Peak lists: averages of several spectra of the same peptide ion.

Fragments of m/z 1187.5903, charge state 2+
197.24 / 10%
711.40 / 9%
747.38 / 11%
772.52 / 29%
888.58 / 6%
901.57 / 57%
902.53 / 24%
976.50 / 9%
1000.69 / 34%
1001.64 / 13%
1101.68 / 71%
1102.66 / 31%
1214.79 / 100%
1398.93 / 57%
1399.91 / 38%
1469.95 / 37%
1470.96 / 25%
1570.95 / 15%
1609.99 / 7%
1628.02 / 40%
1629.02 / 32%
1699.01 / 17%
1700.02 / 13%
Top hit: DTSQDEAGTAAILTVELDAALGGR
Est. probability: 0.90
Modified residues: none | Calculated monoisotopic mass: 2373.1660 Da | Backbone bonds with an ion: 10 of 23 | Residues the ladder does not order: D1-E6, A11-I12, L17-R24
Identified fragments:
- 772.52: y(8)
- 901.57: y(9)
- 1000.69: y(10)
- 1101.68: y(11)
- 1214.79: y(12)
- 1398.93: y(14)
- 1469.95: y(15)
- 1570.95: y(16)
- 1628.02: y(17)
- 1699.01: y(18)
- 747.38: b(7)
- 976.50: b(10)
- 1609.99: y(17)-18
- 888.58: b(9)-17
- 902.53: y(9) isotope
- 1001.64: y(10) isotope
- 1102.66: y(11) isotope
- 1399.91: y(14) isotope
- 1470.96: y(15) isotope
- 1629.02: y(17) isotope
- 1700.02: y(18) isotope

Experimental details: Sampled organism(s): Zea mays. Frag. method: HCD. MS2 resolution: low (0.5 m/z tolerance).